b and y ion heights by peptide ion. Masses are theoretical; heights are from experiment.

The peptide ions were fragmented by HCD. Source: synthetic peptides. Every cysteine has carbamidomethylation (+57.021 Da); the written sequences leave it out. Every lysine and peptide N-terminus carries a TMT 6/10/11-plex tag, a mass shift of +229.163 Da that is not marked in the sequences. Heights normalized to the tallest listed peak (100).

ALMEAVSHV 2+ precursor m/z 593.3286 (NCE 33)
255.145 87 y2
301.207 12 b1
342.177 54 y3
414.291 11 b2
441.246 6 y4
512.283 7 y5
534.789 37 b8^2
545.332 13 b3
674.374 37 b4
745.412 81 b5
844.480 72 b6
885.450 2 y8
931.512 100 b7

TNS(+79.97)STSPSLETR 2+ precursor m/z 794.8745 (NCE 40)
175.119 58 y1
276.167 100 y2
331.218 31 b1
395.209 3 y7^2
405.209 5 y3
445.261 20 b2
518.293 4 y4
605.325 4 y5
702.378 37 y6
789.410 33 y7
890.458 7 y8
977.490 16 y9

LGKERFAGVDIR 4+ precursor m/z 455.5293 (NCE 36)
175.119 15 y1
288.203 100 y2
343.254 2 b1
348.231 5 b5^3
379.270 5 b3^2
403.230 3 y3
439.940 4 b8^3
443.792 6 b4^2
472.962 3 b9^3
502.298 1 y4
511.305 90 b10^3
548.999 1 b11^3
559.320 6 y5
630.357 3 y6
630.895 1 b7^2
659.406 1 b8^2
766.453 1 b10^2
777.425 1 y7

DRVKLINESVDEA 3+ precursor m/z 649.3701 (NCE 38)
219.098 7 y2
251.153 14 b2^2
334.124 5 y3
345.197 47 b1
479.316 20 b4^2
501.298 10 b2
535.858 29 b5^2
592.400 27 b6^2
600.367 7 b3
713.943 100 b8^2
757.459 66 b9^2
801.457 5 y12^2
806.993 7 b10^2
864.506 34 b11^2

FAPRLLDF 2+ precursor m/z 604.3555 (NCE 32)
166.086 3 y1
281.113 5 y2
351.218 9 b4^2
377.239 6 b1
407.760 2 b5^2
448.276 10 b2
464.303 8 b6^2
521.816 100 b7^2
760.435 4 y6
831.472 5 y7

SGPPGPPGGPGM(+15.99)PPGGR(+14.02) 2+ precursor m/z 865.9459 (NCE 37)
189.135 24 y1
246.156 3 y2
303.178 3 y3
317.202 57 b1
374.224 100 b2
400.230 10 y4
471.276 46 b3
497.283 77 y5
553.774 13 y12^2
568.329 4 b4
625.351 86 b5
630.811 3 y14^2
679.338 26 y15^2
707.848 5 y16^2
722.403 14 b6
798.393 7 y8
819.456 3 b7
855.414 4 y9
876.478 15 b8
912.436 3 y10
933.499 31 b9
1009.488 10 y11
1087.573 19 b11
1106.541 7 y12
1163.563 5 y13
1234.609 12 b12
1260.615 9 y14
1357.668 2 y15
1414.690 2 y16

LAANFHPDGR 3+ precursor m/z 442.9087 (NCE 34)
175.119 6 y1
222.614 7 y4^2
232.140 83 y2
291.143 11 y5^2
343.254 7 b1
347.167 7 y3
364.677 2 y6^2
414.291 14 b2
442.253 8 b6^2
444.220 100 y4
485.328 21 b3
492.736 2 y9^2
548.293 3 b8^2
581.279 10 y5
599.371 65 b4
728.347 2 y6
746.440 33 b5

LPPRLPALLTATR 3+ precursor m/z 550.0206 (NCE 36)
175.119 52 y1
276.167 3 y2
343.254 71 b1
347.234 63 b4^2
403.776 9 b5^2
421.758 13 y8^2
440.307 7 b2
448.251 16 y4
452.303 2 b6^2
478.300 3 y9^2
487.821 8 b7^2
544.363 35 b8^2
556.351 3 y10^2
561.336 22 y5
600.905 20 b9^2
604.877 6 y11^2
651.429 30 b10^2
653.404 100 y12^2
674.420 22 y6
686.948 25 b11^2
693.461 1 b4
737.471 20 b12^2
745.457 50 y7
842.509 68 y8
955.594 23 y9
974.635 1 b7
1087.719 3 b8

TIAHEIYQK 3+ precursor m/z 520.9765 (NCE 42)
326.703 43 b4^2
331.218 9 b1
376.276 28 y1
391.224 29 b5^2
444.302 25 b2
447.766 2 b6^2
504.334 22 y2
515.339 100 b3
652.398 10 b4
667.398 26 y3
780.482 7 y4
781.441 6 b5
909.524 3 y5